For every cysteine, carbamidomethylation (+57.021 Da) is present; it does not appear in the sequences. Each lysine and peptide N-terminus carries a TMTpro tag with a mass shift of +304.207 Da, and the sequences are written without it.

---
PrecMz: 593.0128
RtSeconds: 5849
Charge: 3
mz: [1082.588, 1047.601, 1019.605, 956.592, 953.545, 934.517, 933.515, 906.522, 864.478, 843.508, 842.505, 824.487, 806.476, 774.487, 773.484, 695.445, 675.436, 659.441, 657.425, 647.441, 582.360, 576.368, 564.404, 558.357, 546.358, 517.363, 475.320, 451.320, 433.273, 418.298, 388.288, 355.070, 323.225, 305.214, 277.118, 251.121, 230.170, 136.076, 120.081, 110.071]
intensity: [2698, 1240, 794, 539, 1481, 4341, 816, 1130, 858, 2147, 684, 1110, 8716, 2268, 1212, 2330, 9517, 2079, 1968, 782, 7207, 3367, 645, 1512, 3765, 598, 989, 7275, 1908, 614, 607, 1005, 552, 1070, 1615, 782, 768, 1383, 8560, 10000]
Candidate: GLTVMFEIMK, 99%
Modifications: only the fixed ones | Formula: C69[13C]14H139N13[15N]4O20S2 | Mass error: -0.5 ppm | Share of listed intensity explained: 60% | Neutral mass: 1776.017 Da
Peaks accounted for:
b4	675.436
b5	806.476
F immonium	120.081
y1	451.320
y2	582.360
b3	576.368
b7	1082.588
y3	695.445
b4-H2O	657.425
internal FE	277.118
b3-H2O	558.357
b6	953.545
y4	824.487
cleaved tag	305.214
b2	475.320
a4	647.441

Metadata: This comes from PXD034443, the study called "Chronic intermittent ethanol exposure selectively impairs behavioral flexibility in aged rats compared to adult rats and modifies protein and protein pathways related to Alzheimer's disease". The sample was sourced from Rattus norvegicus. The sample: material: hippocampus; time: young adult (8 weeks old at start); tmt mix: ethanol gavage and water gavage rats; fraction: 21. Digestion enzyme: trypsin. The mass spectrometer was Q Exactive HF.